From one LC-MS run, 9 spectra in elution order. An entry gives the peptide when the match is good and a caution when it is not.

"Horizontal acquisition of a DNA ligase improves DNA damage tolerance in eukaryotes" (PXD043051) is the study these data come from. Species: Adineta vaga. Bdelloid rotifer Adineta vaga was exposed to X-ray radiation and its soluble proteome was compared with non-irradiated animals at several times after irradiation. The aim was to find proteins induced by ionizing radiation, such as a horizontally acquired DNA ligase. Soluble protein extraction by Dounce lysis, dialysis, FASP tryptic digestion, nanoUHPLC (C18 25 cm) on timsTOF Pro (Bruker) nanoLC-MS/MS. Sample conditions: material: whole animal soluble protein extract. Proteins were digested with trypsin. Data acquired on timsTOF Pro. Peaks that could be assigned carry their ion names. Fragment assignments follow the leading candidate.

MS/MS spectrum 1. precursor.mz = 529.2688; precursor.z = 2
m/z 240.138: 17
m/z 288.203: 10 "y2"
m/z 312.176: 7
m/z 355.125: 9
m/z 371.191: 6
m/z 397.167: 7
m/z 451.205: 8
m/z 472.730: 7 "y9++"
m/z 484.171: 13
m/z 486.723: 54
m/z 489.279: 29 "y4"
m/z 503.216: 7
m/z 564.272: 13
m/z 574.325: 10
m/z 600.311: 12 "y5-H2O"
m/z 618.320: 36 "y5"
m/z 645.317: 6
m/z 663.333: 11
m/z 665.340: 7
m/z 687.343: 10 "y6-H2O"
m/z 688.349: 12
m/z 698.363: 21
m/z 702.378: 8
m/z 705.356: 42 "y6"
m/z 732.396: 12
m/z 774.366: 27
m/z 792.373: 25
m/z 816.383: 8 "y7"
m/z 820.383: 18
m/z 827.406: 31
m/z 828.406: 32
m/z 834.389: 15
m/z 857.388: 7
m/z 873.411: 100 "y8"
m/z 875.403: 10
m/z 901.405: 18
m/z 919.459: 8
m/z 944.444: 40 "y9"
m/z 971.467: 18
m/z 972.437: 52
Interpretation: LAGE(-18.01)SESNLR [70%]; alternatively LAGES(-18.01)ESNLR [10%]; alternatively other [20%]

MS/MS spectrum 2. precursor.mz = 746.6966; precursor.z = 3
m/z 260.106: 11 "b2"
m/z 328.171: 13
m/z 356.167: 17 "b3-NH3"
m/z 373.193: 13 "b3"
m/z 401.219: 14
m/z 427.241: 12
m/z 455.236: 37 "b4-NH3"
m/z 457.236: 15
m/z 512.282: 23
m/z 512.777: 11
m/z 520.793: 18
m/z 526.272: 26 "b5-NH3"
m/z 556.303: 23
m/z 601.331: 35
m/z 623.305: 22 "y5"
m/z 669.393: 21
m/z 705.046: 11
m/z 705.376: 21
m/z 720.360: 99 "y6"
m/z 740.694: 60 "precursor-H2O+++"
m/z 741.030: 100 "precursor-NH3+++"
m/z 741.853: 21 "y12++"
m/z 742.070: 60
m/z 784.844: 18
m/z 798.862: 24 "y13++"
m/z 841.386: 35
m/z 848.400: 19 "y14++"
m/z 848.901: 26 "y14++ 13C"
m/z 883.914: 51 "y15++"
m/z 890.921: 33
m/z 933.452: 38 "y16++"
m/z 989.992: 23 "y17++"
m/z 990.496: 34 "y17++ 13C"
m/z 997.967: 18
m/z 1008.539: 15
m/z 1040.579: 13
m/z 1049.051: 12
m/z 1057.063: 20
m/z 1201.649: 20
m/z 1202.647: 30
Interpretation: QMIVAVNK(+57.02)MDTTEPPYSEK [25%]; alternatively QMIVAVNKM(+57.02)DTTEPPYSEK [5%]; alternatively other [70%]

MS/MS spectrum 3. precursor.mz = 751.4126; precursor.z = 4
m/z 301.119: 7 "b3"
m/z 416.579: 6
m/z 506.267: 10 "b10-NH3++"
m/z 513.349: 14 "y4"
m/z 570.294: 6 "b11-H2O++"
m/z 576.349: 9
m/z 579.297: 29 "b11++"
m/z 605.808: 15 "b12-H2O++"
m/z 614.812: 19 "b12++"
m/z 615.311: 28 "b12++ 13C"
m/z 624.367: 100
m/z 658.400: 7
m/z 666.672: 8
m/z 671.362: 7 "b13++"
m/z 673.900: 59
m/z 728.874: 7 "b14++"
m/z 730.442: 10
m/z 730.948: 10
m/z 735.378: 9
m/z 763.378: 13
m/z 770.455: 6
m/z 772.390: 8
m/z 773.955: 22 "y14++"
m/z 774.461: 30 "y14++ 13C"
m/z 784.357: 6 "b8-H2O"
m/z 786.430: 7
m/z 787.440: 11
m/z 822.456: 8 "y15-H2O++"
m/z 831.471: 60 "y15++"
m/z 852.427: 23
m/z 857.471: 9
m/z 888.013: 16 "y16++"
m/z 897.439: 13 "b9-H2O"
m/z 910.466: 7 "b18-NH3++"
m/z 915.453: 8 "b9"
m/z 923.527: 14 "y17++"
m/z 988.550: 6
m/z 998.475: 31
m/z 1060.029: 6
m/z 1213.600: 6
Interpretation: EGNASGK(+57.02)TLLEALDAVIPPSRPTDKPLR [35%]; alternatively other [65%]

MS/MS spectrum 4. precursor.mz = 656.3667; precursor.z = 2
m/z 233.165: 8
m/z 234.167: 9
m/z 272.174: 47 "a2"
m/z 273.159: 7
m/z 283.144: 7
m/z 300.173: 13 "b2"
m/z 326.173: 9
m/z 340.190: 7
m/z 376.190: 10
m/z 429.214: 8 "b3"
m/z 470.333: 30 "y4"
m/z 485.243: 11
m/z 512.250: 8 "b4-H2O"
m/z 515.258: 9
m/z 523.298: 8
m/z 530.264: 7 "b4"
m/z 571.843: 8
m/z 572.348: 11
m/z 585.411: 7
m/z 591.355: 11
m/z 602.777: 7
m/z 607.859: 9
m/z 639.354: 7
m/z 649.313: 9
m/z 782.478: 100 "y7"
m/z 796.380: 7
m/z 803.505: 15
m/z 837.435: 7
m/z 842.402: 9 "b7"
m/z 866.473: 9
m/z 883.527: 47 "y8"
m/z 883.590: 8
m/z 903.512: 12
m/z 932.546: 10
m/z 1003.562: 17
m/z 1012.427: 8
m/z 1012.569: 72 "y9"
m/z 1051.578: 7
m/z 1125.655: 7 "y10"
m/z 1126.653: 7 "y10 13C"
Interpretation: WIETPTNPLLK [99%]
Share of listed intensity explained: 59%
Order taken from the database: P5-N7, P8-K11

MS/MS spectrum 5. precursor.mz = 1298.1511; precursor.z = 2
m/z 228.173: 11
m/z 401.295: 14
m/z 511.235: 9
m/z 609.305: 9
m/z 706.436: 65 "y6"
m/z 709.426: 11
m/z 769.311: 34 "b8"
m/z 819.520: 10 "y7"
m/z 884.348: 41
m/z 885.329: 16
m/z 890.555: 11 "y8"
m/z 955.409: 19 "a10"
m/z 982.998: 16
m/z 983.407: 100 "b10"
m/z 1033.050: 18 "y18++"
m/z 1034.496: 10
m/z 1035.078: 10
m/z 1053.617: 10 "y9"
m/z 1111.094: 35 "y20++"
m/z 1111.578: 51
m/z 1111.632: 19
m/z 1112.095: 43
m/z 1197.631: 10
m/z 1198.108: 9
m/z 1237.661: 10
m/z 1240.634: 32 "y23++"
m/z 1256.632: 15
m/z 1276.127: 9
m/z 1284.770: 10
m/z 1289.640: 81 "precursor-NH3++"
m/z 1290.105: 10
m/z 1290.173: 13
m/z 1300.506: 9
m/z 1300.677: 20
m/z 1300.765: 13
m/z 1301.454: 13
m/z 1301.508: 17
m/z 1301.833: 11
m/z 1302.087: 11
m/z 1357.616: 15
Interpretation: DSGDGVTHDVPIYEGYALPHAILR [90%]
Share of listed intensity explained: 48%
Order taken from the database: S2-D4, G5-V6, T7-H8, D9-V10, P11-G15, P19-R24

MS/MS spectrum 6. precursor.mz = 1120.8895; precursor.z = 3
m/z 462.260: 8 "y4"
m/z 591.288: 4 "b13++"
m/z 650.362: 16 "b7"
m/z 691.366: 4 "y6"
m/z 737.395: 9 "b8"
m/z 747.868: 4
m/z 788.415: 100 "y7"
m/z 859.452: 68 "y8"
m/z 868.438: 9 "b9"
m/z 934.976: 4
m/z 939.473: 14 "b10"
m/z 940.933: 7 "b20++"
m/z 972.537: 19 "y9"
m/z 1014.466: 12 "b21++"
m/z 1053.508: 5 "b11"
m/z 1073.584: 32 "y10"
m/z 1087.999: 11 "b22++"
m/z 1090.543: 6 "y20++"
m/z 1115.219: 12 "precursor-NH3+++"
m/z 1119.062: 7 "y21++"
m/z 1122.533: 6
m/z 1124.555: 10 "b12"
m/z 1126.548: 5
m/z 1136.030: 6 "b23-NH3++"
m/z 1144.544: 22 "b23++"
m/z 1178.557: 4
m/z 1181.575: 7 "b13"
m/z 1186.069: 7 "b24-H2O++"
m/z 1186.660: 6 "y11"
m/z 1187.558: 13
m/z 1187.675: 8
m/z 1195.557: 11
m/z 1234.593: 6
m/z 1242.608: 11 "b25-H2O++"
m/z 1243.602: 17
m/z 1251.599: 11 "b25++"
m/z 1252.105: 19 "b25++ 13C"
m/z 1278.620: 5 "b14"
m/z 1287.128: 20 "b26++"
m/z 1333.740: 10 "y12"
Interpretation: HTGAGIISMANAGPNTN(+0.98)GSQFFLTLAPTQSLDK [70%]; alternatively HTGAGIISMANAGPN(+0.98)TNGSQFFLTLAPTQSLDK [15%]; alternatively HTGAGIISMANAGPNTNGSQ(+0.98)FFLTLAPTQSLDK [5%]

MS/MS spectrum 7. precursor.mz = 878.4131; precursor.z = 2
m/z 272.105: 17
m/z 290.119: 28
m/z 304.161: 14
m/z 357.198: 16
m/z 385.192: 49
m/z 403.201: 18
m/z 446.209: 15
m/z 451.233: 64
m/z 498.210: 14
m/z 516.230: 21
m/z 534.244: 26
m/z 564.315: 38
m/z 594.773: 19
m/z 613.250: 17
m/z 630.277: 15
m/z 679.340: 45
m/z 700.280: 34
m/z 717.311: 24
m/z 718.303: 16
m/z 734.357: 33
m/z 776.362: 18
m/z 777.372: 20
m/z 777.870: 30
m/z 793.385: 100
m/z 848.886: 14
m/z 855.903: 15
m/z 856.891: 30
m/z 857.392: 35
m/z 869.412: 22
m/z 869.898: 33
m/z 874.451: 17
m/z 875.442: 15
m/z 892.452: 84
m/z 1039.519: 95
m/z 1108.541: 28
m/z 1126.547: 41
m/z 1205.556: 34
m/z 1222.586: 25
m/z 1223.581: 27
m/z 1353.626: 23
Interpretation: not identified

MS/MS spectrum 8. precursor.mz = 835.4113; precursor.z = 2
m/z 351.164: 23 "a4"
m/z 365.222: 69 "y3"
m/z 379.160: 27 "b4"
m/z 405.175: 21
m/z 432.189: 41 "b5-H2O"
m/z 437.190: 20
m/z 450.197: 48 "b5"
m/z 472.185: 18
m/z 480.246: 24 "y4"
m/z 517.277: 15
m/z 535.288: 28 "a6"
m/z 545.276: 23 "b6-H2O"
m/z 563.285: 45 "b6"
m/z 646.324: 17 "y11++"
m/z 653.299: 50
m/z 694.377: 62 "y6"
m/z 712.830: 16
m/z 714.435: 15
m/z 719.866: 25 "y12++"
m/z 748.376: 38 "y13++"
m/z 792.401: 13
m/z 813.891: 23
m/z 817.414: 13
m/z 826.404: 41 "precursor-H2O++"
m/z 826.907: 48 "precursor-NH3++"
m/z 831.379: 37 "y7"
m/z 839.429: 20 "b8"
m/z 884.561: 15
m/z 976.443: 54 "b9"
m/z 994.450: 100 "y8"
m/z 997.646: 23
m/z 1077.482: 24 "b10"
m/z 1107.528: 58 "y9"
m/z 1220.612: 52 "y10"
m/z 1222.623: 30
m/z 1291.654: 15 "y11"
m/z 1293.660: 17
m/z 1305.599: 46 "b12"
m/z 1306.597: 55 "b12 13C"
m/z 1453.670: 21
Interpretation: SSGFALIYDTLDFAK + a sodium ion in place of a proton (+21.982 Da) (site open) [90%]

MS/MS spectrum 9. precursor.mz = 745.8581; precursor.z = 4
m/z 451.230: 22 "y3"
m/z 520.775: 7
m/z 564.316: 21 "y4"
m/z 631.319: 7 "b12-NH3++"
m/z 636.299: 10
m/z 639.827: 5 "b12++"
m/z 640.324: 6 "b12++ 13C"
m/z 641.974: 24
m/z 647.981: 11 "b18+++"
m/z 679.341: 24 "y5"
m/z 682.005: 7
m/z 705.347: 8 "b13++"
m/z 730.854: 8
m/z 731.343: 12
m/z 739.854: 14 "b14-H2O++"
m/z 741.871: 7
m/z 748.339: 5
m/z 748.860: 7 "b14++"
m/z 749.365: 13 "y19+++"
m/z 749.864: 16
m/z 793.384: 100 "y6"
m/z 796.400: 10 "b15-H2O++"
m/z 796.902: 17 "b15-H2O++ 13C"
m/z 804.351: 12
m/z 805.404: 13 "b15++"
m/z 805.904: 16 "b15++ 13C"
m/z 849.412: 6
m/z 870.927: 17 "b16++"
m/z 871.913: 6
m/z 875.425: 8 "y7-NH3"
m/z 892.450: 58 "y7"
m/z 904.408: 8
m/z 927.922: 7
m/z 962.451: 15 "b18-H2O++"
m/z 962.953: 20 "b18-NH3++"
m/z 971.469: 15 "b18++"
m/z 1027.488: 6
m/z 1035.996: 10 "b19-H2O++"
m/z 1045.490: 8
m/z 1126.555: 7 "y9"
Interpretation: QVHPDTGISSK(+57.02)AMSIMNSFVNDIFER [45%]; alternatively QVH(+57.02)PDTGISSKAMSIMNSFVNDIFER [10%]; alternatively (+57.02)-QVHPDTGISSKAMSIMNSFVNDIFER [5%]; alternatively other [40%]